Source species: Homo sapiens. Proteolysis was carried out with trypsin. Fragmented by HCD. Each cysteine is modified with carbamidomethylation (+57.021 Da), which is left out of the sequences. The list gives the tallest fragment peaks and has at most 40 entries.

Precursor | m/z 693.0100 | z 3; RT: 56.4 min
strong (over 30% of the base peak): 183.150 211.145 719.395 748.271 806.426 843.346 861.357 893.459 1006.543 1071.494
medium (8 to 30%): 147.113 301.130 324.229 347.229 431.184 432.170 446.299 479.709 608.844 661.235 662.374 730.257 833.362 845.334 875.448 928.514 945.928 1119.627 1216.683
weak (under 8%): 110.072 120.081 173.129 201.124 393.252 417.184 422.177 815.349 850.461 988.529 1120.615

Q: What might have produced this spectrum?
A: YHMDNSLPIISSGSEVSLK (90%)

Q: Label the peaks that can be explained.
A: y(1) 147.113, y(3) 347.229, y(4) 446.299, y(6) 662.374, y(7) 719.395, y(8) 806.426, y(9) 893.459, y(10) 1006.543, y(11) 1119.627, y(12) 1216.683, y(12)^2 608.844, b(2) 301.130, b(3) 432.170, b(5) 661.235, b(6) 748.271, b(7) 861.357, b(7)^2 431.184, b(8)^2 479.709, b(9) 1071.494, y(9)-H2O 875.448, y(10)-H2O 988.529, b(6)-H2O 730.257, b(7)-H2O 843.346, b(7)-H2O^2 422.177, a(7) 833.362, SL-CO internal 173.129, LP-CO internal 183.150, SL internal 201.124, LP internal 211.145, LPI internal 324.229, imm. H 110.072

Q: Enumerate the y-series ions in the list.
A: y1, y3, y4, y6, y7, y8, y9, y10, y11 and y12.

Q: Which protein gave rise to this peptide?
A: SHC-transforming protein 4 (SHC4, Q6S5L8), residues 596 to 614.

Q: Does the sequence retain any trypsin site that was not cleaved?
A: None were missed.